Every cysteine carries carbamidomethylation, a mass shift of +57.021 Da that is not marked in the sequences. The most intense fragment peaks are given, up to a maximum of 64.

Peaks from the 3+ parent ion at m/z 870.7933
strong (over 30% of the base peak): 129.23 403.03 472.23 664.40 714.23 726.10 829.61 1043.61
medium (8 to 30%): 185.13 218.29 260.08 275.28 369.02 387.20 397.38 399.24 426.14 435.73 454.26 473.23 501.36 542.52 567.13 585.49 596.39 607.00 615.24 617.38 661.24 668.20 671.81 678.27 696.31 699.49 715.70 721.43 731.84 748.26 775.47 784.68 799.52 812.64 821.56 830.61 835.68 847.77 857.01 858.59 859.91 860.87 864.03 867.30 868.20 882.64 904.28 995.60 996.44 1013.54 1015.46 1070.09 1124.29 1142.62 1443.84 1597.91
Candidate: GKGCPTFGPLGPWLVTLDEIPDLK (0.99)
Modified residues: only the fixed ones; Formula: C121H188N28O34S; Calculated mass: 2609.3563 Da; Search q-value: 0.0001; Observed mass: 2609.358 Da
Peak assignments: {"y1-18": 129.23, "y2": 260.08, "b4": 403.03, "y4-18": 454.26, "y4": 472.23, "y4 isotope": 473.23, "b12^2+ or y5": 585.49, "b13^2+": 678.27, "y6-18": 696.31, "y6": 714.23, "y12^2+": 721.43, "b14-18^2+": 726.10, "b7": 748.26, "b15-18^2+": 775.47, "b15^2+": 784.68, "y7": 829.61, "y7 isotope": 830.61, "b17-18^2+": 882.64, "b19^2+": 1013.54, "b10": 1015.46, "y9": 1043.61, "b20^2+": 1070.09, "y10": 1142.62}

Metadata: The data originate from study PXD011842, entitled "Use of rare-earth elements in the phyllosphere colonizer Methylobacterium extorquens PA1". Source organism: Methylorubrum extorquens PA1. Experimental condition: strain: PA1; material: bacterial cells; setting: in planta (Arabidopsis thaliana phyllosphere). Cleavage enzyme: trypsin. Run on Orbitrap Fusion, fragmented with HCD. Fragment tolerance: 0.5 m/z.